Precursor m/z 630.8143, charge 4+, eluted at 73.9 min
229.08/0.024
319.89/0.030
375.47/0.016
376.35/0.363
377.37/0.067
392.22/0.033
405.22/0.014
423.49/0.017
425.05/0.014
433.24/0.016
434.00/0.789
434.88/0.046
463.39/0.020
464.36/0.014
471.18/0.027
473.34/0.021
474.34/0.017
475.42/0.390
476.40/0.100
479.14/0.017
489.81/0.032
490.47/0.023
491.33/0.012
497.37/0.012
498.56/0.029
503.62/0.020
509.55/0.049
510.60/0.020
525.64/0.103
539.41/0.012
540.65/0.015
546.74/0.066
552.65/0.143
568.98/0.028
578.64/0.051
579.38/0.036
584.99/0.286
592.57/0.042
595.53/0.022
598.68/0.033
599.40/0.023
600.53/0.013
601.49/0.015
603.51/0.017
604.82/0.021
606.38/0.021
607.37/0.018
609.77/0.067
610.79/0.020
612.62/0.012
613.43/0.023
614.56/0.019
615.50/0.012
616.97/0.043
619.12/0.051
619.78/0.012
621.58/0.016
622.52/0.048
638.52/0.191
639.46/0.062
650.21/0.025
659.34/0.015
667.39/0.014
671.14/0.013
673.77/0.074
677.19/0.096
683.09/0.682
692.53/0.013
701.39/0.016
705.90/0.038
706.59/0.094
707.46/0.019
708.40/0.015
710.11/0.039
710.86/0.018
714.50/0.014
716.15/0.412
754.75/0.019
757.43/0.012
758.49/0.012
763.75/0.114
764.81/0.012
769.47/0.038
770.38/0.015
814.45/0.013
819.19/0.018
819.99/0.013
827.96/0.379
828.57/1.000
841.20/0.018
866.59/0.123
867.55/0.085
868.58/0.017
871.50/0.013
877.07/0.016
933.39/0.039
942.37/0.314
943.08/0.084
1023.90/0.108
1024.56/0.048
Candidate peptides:
1. RQAHLC(cam)VLASNC(cam)DEPMYVK(tmt), almost certain, 99%
Mods: carbamidomethylation on C6, carbamidomethylation on C12 and a TMT 6/10/11-plex tag on K19
Error: -0.2 ppm
Intensity explained: 64%
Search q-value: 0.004
Source protein: Small ribosomal subunit protein eS12 (RPS12, P25398)
Protein positions: 45-63
Taxon: Homo sapiens
Observed mass: 2519.228 Da
Assigned peaks: 828.57 (y_12++); 683.09 (b_17+++); 716.15 (b_18+++); 475.42 (y_2); 827.96 (b_14++); 376.35 (y_1); 942.37 (b_16++); 584.99 (b_15+++); 638.52 (y_3); 552.65 (b_14+++); 866.59 (y_5); 763.75 (b_13++); 1023.90 (b_17++); 525.64 (b_9++); 476.40 (y_2 isotope); 867.55 (y_5 isotope); 377.37 (y_1 isotope); 639.46 (y_3 isotope); 769.47 (y_4); 705.90 (b_12++); 568.98 (b_10++); 606.38 (b_5); 770.38 (y_4 isotope)

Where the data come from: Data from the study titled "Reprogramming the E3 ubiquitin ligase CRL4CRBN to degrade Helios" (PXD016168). Biological source: Homo sapiens. The protein sample was treated with trypsin for digestion. For these measurements the instrument was Orbitrap Fusion Lumos and fragmentation was done by CID. Low-resolution MS/MS; allow 0.5 m/z on fragment masses.